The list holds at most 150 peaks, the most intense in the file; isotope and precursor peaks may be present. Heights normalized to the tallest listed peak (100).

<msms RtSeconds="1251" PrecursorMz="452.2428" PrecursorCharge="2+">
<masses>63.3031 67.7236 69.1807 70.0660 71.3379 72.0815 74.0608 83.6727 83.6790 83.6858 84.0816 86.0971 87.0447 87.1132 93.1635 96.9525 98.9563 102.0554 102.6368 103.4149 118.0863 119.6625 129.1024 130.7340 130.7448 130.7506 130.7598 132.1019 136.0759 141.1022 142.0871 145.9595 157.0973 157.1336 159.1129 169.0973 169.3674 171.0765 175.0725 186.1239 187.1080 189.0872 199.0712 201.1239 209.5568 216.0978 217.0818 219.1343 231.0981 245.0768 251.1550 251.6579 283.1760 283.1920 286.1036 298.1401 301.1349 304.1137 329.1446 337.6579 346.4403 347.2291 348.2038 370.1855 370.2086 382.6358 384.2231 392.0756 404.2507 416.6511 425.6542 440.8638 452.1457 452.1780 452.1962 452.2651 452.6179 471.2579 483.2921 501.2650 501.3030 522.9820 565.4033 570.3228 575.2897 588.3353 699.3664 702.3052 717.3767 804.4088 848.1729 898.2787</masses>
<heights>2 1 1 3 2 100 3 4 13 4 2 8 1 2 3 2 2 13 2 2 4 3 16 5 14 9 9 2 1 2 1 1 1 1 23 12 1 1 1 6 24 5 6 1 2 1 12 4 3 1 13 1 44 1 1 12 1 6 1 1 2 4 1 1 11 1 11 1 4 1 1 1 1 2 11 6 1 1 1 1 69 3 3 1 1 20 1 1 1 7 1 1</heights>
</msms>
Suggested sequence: VSESPGKTV (99%)
Matched intensity: 73% | Bond coverage: 8 of 8 | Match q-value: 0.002 | Source protein: Immunoglobulin lambda variable 6-57 (IGLV6-57, P01721) | Precursor neutral mass: 902.471 Da
Peak annotations: 118.09 = y1, 219.13 = y2, 347.23 = y3, 404.25 = y4, 501.30 = y5, 251.16 = y5^2+, 588.34 = y6, 717.38 = y7, 804.41 = y8, 187.11 = b2, 201.12 = y2-18, 483.29 = y5-18, 570.32 = y6-18, 699.37 = y7-18, 169.10 = b2-18, 298.14 = b3-18, 159.11 = a2, 186.12 = int(GK), 189.09 = int(SE-28), 199.07 = int(SE-18), 217.08 = int(SE), 283.18 = int(PGK), 286.10 = int(SES-18), 304.11 = int(SES), 370.21 = int(SPGK), 384.22 = int(PGKT), 70.07 = imm(P), 72.08 = imm(V), 74.06 = imm(T), 84.08 = imm(K-17), 102.06 = imm(E), 251.66 = y5^2+ iso1

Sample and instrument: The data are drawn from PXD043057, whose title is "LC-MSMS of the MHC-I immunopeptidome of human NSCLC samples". Sample origin: Homo sapiens. Sample details: material: lung tumor tissue; clinical group: non-small cell lung carcinoma; extract: MHC class I immunoprecipitation (W6/32), eluted peptides. The peptides were not produced by a protease digestion step. Instrument | orbitrap.